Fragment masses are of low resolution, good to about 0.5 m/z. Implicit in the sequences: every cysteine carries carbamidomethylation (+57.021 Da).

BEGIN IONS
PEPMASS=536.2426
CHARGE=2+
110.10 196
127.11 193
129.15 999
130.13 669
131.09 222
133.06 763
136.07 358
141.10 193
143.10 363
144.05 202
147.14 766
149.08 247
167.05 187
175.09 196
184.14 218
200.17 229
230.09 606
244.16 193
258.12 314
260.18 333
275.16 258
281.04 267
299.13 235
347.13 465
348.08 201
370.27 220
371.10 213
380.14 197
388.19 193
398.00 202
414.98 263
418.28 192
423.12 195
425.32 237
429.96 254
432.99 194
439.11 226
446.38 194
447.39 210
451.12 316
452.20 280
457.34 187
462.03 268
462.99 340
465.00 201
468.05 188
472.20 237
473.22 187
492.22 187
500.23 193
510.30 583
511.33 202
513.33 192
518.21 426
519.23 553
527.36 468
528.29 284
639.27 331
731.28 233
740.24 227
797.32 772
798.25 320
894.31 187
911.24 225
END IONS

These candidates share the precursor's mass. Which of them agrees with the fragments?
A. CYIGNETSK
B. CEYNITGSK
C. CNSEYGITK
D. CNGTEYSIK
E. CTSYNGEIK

Pick D, CNGTEYSIK. Number of matched b and y ions: 2 for A, 2 for B, 5 for C, 11 for D and 5 for E.

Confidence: 99%
Fragment annotation: 129.15 [y1-H2O] | 133.06 [a1] | 136.07 [imm(Y)] | 147.14 [y1] | 258.12 [b2-NH3] | 260.18 [y2] | 275.16 [b2] | 347.13 [y3] | 432.99 [b4] | 492.22 [y4-H2O] | 510.30 [y4] | 511.33 [y4 isotope] | 527.36 [prec-H2O²⁺] | 639.27 [y5] | 740.24 [y6] | 797.32 [y7] | 798.25 [y7 isotope] | 911.24 [y8]